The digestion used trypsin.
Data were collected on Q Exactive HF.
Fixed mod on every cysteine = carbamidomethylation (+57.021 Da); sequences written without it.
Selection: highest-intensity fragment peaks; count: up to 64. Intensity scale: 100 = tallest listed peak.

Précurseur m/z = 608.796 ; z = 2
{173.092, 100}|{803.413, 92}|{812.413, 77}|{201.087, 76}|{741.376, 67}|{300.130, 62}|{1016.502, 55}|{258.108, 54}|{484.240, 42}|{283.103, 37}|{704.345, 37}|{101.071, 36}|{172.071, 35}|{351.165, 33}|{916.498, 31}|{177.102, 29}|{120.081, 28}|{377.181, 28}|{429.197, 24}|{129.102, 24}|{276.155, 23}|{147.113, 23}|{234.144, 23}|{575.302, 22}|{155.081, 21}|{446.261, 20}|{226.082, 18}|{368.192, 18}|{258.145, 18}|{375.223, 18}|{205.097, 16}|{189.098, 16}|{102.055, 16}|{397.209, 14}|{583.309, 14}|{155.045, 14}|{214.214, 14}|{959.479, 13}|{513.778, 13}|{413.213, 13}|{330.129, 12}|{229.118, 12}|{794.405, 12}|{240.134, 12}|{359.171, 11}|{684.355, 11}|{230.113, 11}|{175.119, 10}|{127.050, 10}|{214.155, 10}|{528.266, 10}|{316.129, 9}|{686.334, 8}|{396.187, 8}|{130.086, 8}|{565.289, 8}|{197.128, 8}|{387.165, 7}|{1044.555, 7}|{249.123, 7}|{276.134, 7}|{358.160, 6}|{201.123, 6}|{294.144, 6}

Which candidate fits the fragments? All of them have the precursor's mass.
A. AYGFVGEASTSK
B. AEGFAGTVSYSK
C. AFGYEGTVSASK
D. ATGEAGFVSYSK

Pick B, AEGFAGTVSYSK.

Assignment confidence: 0.99
Peak labels: 102.055: E immonium; 120.081: F immonium; 129.102: y1-18; 130.086: y1-17; 147.113: y1; 173.092: a2; 177.102: internal GF-28; 201.087: b2; 201.123: internal TV; 205.097: internal GF; 230.113: a3; 234.144: y2; 240.134: internal GTV-18; 258.108: b3; 258.145: internal GTV; 276.134: internal GFA; 377.181: internal FAGT; 387.165: b4-18; 397.209: y3; 484.240: y4; 583.309: y5; 684.355: y6; 741.376: y7; 794.405: y8-18; 812.413: y8; 959.479: y9; 1016.502: y10
Further peaks fit a co-eluting peptide: GNQIVEEAVEK (2+, m/z 608.31): 172.071: b2; 276.155: y2; 300.130: b3; 375.223: y3; 413.213: b4; 446.261: y4; 575.302: y5; 704.345: y6; 803.413: y7; 916.498: y8; 1044.555: y9